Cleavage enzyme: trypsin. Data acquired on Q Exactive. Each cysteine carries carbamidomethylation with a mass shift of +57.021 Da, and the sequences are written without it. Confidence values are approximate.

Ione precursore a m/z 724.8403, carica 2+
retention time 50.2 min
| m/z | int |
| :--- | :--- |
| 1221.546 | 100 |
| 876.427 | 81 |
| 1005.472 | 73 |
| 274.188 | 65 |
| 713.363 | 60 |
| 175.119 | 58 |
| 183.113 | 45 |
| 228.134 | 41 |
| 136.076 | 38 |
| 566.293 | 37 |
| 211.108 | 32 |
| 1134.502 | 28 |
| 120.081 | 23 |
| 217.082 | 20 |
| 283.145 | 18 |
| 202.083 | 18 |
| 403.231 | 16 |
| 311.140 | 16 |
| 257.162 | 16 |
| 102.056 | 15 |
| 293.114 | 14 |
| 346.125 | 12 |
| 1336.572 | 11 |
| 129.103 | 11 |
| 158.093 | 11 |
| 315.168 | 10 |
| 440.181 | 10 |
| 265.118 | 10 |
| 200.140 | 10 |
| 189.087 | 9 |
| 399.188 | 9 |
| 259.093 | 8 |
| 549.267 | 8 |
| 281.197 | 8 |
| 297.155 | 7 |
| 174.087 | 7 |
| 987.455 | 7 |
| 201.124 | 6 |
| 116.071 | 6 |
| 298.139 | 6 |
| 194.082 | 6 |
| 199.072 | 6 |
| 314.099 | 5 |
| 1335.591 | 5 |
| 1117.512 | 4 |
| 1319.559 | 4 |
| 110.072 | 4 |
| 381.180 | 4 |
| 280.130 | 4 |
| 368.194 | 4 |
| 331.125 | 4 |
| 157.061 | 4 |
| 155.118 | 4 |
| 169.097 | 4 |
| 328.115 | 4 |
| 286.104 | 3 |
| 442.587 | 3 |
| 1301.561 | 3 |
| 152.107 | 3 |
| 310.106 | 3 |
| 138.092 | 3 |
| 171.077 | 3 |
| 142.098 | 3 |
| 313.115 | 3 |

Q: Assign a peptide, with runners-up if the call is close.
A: LNSEEYFYEVR (0.99)

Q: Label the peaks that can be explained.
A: E immonium (102.06), F immonium (120.08), Y immonium (136.08), y1-NH3 (158.09), NS-CO internal (174.09), y1 (175.12), SE-CO internal (189.09), SE-H2O internal (199.07), a2 (200.14), NS internal (202.08), b2-NH3 (211.11), SE internal (217.08), b2 (228.13), y2-NH3 (257.16), EE internal (259.09), EY-CO internal (265.12), y2 (274.19), YF-CO internal (283.15), EY internal (293.11), b3-H2O (297.16), b3-NH3 (298.14), YF internal (311.14), NSE-H2O internal (313.12), b3 (315.17), SEE-H2O internal (328.12), NSE internal (331.13), SEE internal (346.13), y3 (403.23), EYF internal (440.18), y4-NH3 (549.27), y4 (566.29), y5 (713.36), y6 (876.43), y7-H2O (987.46), y7 (1005.47), y9 (1221.55), y10 (1335.59)

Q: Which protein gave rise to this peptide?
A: Site-specific DNA-methyltransferase (adenine-specific) (FUT82_09895, A0AAE6M7V3, Treponema phagedenis), residues 92 to 102 (other genes whose proteins hold it: 1).

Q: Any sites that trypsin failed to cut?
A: There are none.

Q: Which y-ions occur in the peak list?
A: y1, y2, y3, y4, y5, y6, y7, y9 and y10.